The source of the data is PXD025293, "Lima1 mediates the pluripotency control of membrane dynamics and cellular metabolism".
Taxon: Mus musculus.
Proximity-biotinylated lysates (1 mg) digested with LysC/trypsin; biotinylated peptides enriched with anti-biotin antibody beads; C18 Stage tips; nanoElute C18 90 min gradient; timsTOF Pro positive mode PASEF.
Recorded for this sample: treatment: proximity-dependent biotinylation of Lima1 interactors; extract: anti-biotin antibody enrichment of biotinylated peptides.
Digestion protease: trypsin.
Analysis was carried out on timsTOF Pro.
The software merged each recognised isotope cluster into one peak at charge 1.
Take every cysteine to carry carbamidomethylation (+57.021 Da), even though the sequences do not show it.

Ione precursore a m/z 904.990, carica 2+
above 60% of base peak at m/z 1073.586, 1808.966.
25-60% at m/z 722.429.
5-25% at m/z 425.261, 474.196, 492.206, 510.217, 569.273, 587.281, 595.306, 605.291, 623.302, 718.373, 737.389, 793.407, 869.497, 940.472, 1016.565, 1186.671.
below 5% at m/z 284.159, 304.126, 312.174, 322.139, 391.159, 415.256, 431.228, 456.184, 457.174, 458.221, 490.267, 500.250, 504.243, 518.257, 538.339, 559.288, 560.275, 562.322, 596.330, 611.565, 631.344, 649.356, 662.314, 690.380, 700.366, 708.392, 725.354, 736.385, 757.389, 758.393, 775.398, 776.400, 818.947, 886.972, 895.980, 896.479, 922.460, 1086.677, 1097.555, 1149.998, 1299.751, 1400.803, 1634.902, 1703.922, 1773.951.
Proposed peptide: SSFSTLLGFFPSIIHR
Conf.: 99%
Competing matches: none found
Molecular formula: C86H129N21O22
Bond coverage: 12 of 15
Measured neutral mass: 1807.965 Da
Order taken from the database: P11-S12, H15-R16
Assigned peaks:
312.17,y2
425.26,y3
538.34,y4
722.43,y6
869.50,y7
1016.57,y8
1073.59,y9
1186.67,y10
1299.75,y11
1400.80,y12
1634.90,y14
322.14,b3
510.22,b5
623.30,b6
736.39,b7
793.41,b8
940.47,b9
1703.92,y15-H2O
304.13,b3-H2O
391.16,b4-H2O
492.21,b5-H2O
605.29,b6-H2O
718.37,b7-H2O
775.40,b8-H2O
922.46,b9-H2O
595.31,a6
708.39,a7
895.98,prec-H2O++
896.48,prec-NH3++
1808.97,prec
415.26,int. STLL